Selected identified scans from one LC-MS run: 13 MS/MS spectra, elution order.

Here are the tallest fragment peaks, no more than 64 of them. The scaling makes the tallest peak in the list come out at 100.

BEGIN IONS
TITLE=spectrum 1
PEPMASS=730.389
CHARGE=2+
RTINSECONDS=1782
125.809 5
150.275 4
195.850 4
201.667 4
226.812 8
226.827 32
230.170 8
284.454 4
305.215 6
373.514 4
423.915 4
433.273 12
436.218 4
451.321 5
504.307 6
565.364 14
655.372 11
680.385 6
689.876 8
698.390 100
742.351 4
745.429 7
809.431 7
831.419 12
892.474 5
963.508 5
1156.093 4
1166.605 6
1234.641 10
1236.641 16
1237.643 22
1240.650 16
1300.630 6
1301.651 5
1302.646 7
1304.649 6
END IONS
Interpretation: [+304.2071]-QAM[+15.9949]EDNK[+304.2071]
Confidence in the match: 90%
Competing matches: none
Theoretical neutral mass: 1458.7634 Da | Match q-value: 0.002
Peak assignments:
| m/z | ion |
|---|---|
| 698.390 | p-CH4SO^2 |
| 565.364 | y2 |
| 433.273 | b1 |
| 831.419 | b5-CH4SO |
| 809.431 | y4 |
| 305.215 | cleaved tag |
| 504.307 | b2 |
| 680.385 | y3 |
| 963.508 | y6-CH4SO |
| 451.321 | y1 |
| 892.474 | y5-CH4SO |

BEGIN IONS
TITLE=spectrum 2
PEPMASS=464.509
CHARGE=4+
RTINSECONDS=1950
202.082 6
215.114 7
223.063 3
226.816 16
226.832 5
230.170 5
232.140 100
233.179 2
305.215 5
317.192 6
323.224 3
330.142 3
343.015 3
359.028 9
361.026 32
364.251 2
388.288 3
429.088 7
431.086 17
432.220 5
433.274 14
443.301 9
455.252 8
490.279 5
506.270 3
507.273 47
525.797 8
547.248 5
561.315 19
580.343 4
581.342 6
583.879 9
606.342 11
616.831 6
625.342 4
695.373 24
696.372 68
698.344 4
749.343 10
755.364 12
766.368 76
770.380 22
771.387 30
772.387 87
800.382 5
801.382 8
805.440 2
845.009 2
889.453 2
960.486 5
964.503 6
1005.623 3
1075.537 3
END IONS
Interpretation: [+304.2071]-SDVQAAK[+304.2071]DDAAR
Confidence in the match: 99%
Competing matches: none
Theoretical neutral mass: 1854.0092 Da | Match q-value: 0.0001
Peak assignments:
| m/z | ion |
|---|---|
| 507.273 | b2 |
| 561.315 | y8^2 |
| 606.342 | b3 |
| 525.797 | y7^2 |
| 317.192 | y3 |
| 616.831 | y9-NH3^2 |
| 490.279 | y6^2 |
| 432.220 | y4 |
| 547.248 | y5 |
| 305.215 | cleaved tag |
| 625.342 | y9^2 |
| 364.251 | a1 |
| 805.440 | b5 |

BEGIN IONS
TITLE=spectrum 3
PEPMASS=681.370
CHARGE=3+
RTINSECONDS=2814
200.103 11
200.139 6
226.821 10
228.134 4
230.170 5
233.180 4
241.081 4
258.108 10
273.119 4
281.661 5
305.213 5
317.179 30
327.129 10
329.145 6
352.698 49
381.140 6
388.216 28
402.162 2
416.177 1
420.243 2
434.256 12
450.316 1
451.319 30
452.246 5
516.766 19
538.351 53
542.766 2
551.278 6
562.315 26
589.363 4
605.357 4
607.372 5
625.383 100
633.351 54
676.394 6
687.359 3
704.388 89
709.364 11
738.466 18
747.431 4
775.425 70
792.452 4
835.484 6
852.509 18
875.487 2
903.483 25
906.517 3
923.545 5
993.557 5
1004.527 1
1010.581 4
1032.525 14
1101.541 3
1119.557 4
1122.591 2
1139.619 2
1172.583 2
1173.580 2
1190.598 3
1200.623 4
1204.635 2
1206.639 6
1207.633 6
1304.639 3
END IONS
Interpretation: [+304.2071]-EQAAAQESANLSSK[+304.2071]
Confidence in the match: 99%
Competing matches: none
Theoretical neutral mass: 2041.0937 Da | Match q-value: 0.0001
Peak assignments:
| m/z | ion |
|---|---|
| 625.383 | y3 |
| 704.388 | b4 |
| 775.425 | b5 |
| 633.351 | b3 |
| 538.351 | y2 |
| 451.319 | y1 |
| 562.315 | b2 |
| 903.483 | b6 |
| 852.509 | y5 |
| 738.466 | y4 |
| 1032.525 | b7 |
| 434.256 | b1 |
| 200.103 | internal QA |
| 258.108 | internal QE |
| 676.394 | a4 |
| 329.145 | internal AQE |
| 835.484 | y5-NH3 |
| 200.139 | internal NL-CO |
| 923.545 | y6 |
| 305.213 | cleaved tag |
| 607.372 | y3-H2O |
| 993.557 | y7-NH3 |
| 1010.581 | y7 |
| 605.357 | a3 |
| 273.119 | internal SAN |
| 1119.557 | b8 |
| 228.134 | internal NL |
| 747.431 | a5 |
| 1190.598 | b9 |
| 906.517 | y6-NH3 |
| 1101.541 | b8-H2O |
| 1304.639 | b10 |
| 687.359 | b4-NH3 |
| 875.487 | a6 |
| 1122.591 | y8-NH3 |
| 1139.619 | y8 |
| 402.162 | internal ESAN |
| 1173.580 | b9-H2O iso1 |
| 1172.583 | b9-H2O |
| 416.177 | internal AQES |
| 1004.527 | a7 |

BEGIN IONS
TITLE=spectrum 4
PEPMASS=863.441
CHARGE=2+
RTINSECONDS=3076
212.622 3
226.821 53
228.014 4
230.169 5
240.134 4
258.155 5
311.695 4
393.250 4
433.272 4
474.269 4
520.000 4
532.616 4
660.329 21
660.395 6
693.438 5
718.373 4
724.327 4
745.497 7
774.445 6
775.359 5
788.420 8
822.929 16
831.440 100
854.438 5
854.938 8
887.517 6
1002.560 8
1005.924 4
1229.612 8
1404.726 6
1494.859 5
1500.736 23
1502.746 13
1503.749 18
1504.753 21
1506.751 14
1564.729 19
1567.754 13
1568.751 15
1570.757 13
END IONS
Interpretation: [+304.2071]-QNLNIDSVSEM[+15.9949]R
Confidence in the match: 90%
Competing matches: none
Theoretical neutral mass: 1724.8688 Da | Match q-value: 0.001
Peak assignments:
| m/z | ion |
|---|---|
| 831.440 | p-CH4SO^2 |
| 660.329 | y6-CH4SO |
| 854.938 | p-NH3^2 |
| 1002.560 | b6 |
| 1229.612 | y11-CH4SO |
| 660.395 | b3 |
| 1404.726 | b10 |
| 887.517 | b5 |
| 774.445 | b4 |
| 854.438 | p-H2O^2 |
| 258.155 | y2-CH4SO |
| 775.359 | y7-CH4SO |
| 724.327 | y6 |
| 433.272 | b1 |

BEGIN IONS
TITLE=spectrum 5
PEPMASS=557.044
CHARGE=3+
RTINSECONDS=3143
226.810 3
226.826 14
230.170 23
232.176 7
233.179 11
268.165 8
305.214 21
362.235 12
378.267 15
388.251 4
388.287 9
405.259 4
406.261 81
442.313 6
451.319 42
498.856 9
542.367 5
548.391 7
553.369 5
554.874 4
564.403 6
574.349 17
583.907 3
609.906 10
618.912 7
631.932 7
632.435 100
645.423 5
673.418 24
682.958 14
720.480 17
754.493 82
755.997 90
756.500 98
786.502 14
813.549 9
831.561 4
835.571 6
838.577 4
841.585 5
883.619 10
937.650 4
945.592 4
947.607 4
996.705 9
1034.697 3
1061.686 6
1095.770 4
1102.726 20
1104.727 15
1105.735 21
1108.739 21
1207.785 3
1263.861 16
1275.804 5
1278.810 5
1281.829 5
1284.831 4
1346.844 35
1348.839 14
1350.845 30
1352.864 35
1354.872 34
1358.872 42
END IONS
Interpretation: [+304.2071]-TPAVIK[+304.2071]K[+304.2071]
Confidence in the match: 99%
Competing matches: none
Theoretical neutral mass: 1668.1120 Da | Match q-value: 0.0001
Peak assignments:
| m/z | ion |
|---|---|
| 632.435 | y6^2 |
| 406.261 | b1 |
| 451.319 | y1 |
| 673.418 | b4 |
| 305.214 | cleaved tag |
| 574.349 | b3 |
| 1263.861 | y6 |
| 378.267 | a1 |
| 786.502 | b5 |
| 883.619 | y2 |
| 609.906 | b6^2 |
| 996.705 | y3 |
| 813.549 | internal PAVIK[+304.2071] |
| 498.856 | y3^2 |
| 268.165 | internal PAV |
| 548.391 | y4^2 |
| 442.313 | y2^2 |
| 645.423 | a4 |
| 1095.770 | y4 |
| 583.907 | y5^2 |

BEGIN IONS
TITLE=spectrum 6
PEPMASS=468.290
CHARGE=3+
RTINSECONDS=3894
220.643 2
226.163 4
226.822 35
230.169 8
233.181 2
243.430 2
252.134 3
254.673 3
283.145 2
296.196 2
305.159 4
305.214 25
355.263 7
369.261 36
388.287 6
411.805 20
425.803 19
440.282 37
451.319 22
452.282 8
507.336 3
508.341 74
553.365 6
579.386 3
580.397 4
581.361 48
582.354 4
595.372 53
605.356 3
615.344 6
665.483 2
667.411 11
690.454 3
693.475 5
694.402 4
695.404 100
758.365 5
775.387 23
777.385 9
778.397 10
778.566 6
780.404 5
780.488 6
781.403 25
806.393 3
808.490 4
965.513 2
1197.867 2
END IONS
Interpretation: [+304.2071]-YLNLSGK[+304.2071]
Confidence in the match: 85%
Competing matches: another sequence or form (15%)
Theoretical neutral mass: 1401.8477 Da | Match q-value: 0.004
Peak assignments:
| m/z | ion |
|---|---|
| 695.404 | b3 |
| 508.341 | y2 |
| 595.372 | y3 |
| 581.361 | b2 |
| 440.282 | a1 |
| 305.214 | cleaved tag |
| 451.319 | y1 |
| 667.411 | a3 |
| 553.365 | a2 |
| 780.488 | a4 |
| 226.163 | y1^2 |
| 808.490 | b4 |
| 254.673 | y2^2 |

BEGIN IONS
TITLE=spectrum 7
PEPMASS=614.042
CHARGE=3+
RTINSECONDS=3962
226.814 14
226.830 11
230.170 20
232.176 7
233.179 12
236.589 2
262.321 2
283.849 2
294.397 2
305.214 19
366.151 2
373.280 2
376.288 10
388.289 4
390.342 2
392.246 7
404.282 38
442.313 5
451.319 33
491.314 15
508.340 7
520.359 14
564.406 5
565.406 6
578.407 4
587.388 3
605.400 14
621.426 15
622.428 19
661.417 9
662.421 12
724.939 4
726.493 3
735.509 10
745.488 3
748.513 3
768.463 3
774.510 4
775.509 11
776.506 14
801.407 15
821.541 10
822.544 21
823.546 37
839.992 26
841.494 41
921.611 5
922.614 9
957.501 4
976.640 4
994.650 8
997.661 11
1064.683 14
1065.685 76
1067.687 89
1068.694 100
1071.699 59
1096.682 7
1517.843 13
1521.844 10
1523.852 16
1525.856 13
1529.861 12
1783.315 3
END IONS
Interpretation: [+304.2071]-SFFDGVK[+304.2071]K[+304.2071]
Confidence in the match: 90%
Competing matches: none
Theoretical neutral mass: 1839.1076 Da | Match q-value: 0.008
Peak assignments:
| m/z | ion |
|---|---|
| 451.319 | y1 |
| 305.214 | cleaved tag |
| 801.407 | b4 |
| 520.359 | y4^2 |
| 392.246 | b1 |
| 442.313 | y2^2 |
| 957.501 | b6 |
| 724.939 | y7^2 |

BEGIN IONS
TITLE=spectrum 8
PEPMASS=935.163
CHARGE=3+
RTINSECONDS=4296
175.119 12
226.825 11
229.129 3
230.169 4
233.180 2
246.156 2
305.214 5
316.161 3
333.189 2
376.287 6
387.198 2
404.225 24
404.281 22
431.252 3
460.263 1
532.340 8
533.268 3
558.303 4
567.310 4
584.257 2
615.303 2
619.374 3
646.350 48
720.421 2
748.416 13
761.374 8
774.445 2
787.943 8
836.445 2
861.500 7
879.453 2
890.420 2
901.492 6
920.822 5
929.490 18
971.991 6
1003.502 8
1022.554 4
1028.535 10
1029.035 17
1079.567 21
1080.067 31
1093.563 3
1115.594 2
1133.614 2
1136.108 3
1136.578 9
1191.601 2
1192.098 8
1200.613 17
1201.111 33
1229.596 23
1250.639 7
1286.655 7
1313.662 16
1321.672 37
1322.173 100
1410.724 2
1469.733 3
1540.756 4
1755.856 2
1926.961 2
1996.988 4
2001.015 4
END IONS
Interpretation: [+304.2071]-VQSELGQSLATRPELEDIEASAR
Confidence in the match: 99%
Competing matches: none
Theoretical neutral mass: 2802.4684 Da | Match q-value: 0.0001
Peak assignments:
| m/z | ion |
|---|---|
| 646.350 | y6 |
| 1080.067 | b17^2 iso1 |
| 404.225 | y4 |
| 1229.596 | y11 |
| 404.281 | b1 |
| 1079.567 | b17^2 |
| 929.490 | p-NH3^3 |
| 1029.035 | y19^2 iso1 |
| 748.416 | b4 |
| 175.119 | y1 |
| 1028.535 | y19^2 |
| 1136.578 | y21^2 |
| 1003.502 | y9 |
| 761.374 | y7 |
| 787.943 | b12^2 |
| 532.340 | b2 |
| 861.500 | b5 |
| 376.287 | a1 |
| 901.492 | b6-NH3 |
| 971.991 | y18^2 |
| 305.214 | cleaved tag |
| 1540.756 | y14-NH3 |
| 533.268 | y5 |
| 316.161 | y3-NH3 |
| 619.374 | b3 |
| 1469.733 | y13-NH3 |
| 1136.108 | b18^2 |
| 229.129 | y2-NH3 |
| 879.453 | y16^2 |
| 246.156 | y2 |
| 720.421 | a4 |
| 890.420 | y8 |
| 333.189 | y3 |
| 1191.601 | y22-H2O^2 |
| 1115.594 | b8-H2O |
| 584.257 | internal PELED |
| 1133.614 | b8 |
| 615.303 | y11^2 |
| 387.198 | y4-NH3 |

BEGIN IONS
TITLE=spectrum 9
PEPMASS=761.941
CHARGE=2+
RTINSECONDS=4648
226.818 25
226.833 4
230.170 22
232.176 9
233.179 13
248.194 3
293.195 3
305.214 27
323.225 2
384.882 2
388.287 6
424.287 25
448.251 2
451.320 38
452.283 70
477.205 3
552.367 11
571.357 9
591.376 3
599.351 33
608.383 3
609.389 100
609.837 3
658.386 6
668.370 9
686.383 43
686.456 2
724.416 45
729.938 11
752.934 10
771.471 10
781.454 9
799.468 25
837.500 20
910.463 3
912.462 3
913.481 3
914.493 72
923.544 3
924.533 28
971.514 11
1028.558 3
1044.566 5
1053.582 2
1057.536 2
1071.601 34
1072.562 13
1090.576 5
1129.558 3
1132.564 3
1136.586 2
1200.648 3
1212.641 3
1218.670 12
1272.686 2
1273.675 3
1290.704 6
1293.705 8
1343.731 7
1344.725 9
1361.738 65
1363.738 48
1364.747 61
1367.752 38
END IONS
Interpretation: [+304.2071]-FFSIDGTK[+304.2071]
Confidence in the match: 99%
Competing matches: none
Theoretical neutral mass: 1521.8688 Da | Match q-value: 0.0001
Peak assignments:
| m/z | ion |
|---|---|
| 609.389 | y3 |
| 914.493 | b5 |
| 452.283 | b1 |
| 724.416 | y4 |
| 686.383 | b3 |
| 451.320 | y1 |
| 1071.601 | y7 |
| 599.351 | b2 |
| 924.533 | y6 |
| 305.214 | cleaved tag |
| 799.468 | b4 |
| 424.287 | a1 |
| 837.500 | y5 |
| 1072.562 | b7 |
| 552.367 | y2 |
| 971.514 | b6 |
| 771.471 | a4 |
| 752.934 | p-H2O^2 |
| 571.357 | a2 |
| 781.454 | b4-H2O |
| 668.370 | b3-H2O |
| 658.386 | a3 |
| 1044.566 | a7 |
| 591.376 | y3-H2O |
| 1053.582 | y7-H2O |

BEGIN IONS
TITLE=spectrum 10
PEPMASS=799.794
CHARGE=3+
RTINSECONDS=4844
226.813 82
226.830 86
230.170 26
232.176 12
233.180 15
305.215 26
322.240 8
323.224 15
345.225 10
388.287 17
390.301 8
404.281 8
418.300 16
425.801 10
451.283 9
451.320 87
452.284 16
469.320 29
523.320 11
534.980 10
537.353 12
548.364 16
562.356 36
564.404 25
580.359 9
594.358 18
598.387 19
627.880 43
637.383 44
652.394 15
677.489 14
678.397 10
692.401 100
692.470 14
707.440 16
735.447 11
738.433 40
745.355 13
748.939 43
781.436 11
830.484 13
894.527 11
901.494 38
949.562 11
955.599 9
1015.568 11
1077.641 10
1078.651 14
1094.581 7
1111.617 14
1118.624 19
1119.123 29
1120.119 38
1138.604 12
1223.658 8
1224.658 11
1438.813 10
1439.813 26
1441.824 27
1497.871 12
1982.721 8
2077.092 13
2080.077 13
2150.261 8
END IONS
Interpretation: [+304.2071]-K[+304.2071]ISWMEIYTGEK[+304.2071]
Confidence in the match: 99%
Competing matches: none
Theoretical neutral mass: 2396.3595 Da | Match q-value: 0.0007
Peak assignments:
| m/z | ion |
|---|---|
| 692.401 | b6^2 |
| 451.320 | y1 |
| 637.383 | y3 |
| 627.880 | b5^2 |
| 748.939 | b7^2 |
| 738.433 | y4 |
| 901.494 | y5 |
| 562.356 | b4^2 |
| 469.320 | b3^2 |
| 305.215 | cleaved tag |
| 830.484 | b8^2 |
| 425.801 | b2^2 |
| 580.359 | y2 |

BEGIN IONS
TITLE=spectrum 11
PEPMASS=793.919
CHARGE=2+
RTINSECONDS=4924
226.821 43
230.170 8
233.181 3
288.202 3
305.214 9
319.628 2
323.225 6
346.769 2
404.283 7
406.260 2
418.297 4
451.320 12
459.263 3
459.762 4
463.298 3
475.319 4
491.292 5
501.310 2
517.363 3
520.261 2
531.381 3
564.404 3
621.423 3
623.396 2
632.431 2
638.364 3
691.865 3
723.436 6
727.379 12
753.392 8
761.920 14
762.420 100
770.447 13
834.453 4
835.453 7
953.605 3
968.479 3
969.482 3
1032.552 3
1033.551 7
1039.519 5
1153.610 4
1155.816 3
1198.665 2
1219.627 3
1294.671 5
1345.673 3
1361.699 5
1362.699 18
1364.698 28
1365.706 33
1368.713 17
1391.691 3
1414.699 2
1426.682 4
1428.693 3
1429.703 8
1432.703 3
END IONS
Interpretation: [+304.2071]-WFDSQALM[+15.9949]LR
Confidence in the match: 90%
Competing matches: none
Theoretical neutral mass: 1585.8247 Da | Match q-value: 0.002
Peak assignments:
| m/z | ion |
|---|---|
| 761.920 | p-CH4SO^2 |
| 305.214 | cleaved tag |
| 753.392 | b3 |
| 1039.519 | b6 |
| 491.292 | b1 |
| 834.453 | y7 |
| 463.298 | a1 |
| 288.202 | y2 |
| 1032.552 | y9-CH4SO |
| 968.479 | b5 |
| 638.364 | b2 |

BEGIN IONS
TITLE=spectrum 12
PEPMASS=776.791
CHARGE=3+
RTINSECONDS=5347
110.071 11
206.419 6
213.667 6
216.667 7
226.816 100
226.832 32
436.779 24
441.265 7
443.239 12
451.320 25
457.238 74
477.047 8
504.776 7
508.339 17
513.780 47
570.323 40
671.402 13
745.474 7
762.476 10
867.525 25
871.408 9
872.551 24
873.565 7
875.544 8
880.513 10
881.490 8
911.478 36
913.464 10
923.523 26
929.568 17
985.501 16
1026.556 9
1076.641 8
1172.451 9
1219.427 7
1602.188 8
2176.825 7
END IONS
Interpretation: [+304.2071]-GDALDHLLIFGPPGLGK[+304.2071]
Confidence in the match: 99%
Competing matches: none
Theoretical neutral mass: 2327.3498 Da | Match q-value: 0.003
Peak assignments:
| m/z | ion |
|---|---|
| 457.238 | b6^2 |
| 513.780 | b7^2 |
| 570.323 | b8^2 |
| 451.320 | y1 |
| 436.779 | y6^2 |
| 872.551 | y6 |
| 929.568 | y7 |
| 508.339 | y2 |
| 110.071 | H immonium |
| 913.464 | b6 |
| 1026.556 | b7 |
| 1076.641 | y8 |
| 504.776 | b7-H2O^2 |

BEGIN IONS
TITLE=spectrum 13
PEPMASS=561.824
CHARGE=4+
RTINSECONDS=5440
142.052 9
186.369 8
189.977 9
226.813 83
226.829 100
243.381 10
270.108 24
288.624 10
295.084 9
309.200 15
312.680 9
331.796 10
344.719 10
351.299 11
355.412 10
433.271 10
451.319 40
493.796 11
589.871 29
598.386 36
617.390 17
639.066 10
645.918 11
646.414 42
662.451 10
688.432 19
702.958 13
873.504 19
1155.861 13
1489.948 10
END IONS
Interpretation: [+304.2071]-QLAAANIFPGDMLFK[+304.2071]
Confidence in the match: 90%
Competing matches: none
Theoretical neutral mass: 2243.2633 Da | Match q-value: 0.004
Peak assignments:
| m/z | ion |
|---|---|
| 451.319 | y1 |
| 598.386 | y2 |
| 270.108 | internal PGD |
| 873.504 | b6 |
| 688.432 | b4 |
| 617.390 | b3 |
| 433.271 | b1 |

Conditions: The proteins underwent trypsin digestion. Data acquired on Orbitrap Fusion Lumos.